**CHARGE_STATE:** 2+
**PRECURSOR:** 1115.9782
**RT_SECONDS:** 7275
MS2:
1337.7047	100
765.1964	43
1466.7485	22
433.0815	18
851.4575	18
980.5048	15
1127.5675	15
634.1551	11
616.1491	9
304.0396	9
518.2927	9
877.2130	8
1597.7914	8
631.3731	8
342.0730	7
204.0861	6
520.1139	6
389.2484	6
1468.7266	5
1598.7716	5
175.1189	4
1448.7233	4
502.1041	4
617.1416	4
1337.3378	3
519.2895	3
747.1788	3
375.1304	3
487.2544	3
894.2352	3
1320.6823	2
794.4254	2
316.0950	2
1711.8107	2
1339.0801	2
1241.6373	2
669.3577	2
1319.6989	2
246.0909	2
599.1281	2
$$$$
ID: C(+39.99)C(+57.02)ESNMEPLFEGYIETLR (90%)
Mods: cyclised carbamidomethylation on C1 and carbamidomethylation on C2
Precursor mass error: +1.7 ppm
Backbone bonds with an ion: 14 of 17
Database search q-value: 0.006
Source protein: Keratin type II (Krt83, Q61726)
Measured neutral mass: 2229.942 Da
What each peak is:
* 175.12 = y1
* 246.09 = int NM
* 304.04 = b2
* 375.13 = int NME
* 389.25 = y3
* 433.08 = b3
* 487.25 = int EPLF
* 502.10 = b4-H2O
* 518.29 = y4
* 520.11 = b4
* 616.15 = b5-H2O
* 631.37 = y5
* 634.16 = b5
* 669.36 = y11²⁺
* 747.18 = b6-H2O
* 765.20 = b6
* 794.43 = y6
* 851.46 = y7
* 877.21 = b7-NH3
* 894.24 = b7
* 980.50 = y8
* 1127.57 = y9
* 1319.70 = y11-H2O
* 1320.68 = y11-NH3
* 1337.70 = y11
* 1448.72 = y12-H2O
* 1466.75 = y12
* 1597.79 = y13
* 1711.81 = y14

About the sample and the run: Recorded for this sample: strain: C57BL/6J; material: feces; treatment: 20% casein protein diet. The digest was prepared with trypsin. Setup: Q Exactive HF, HCD.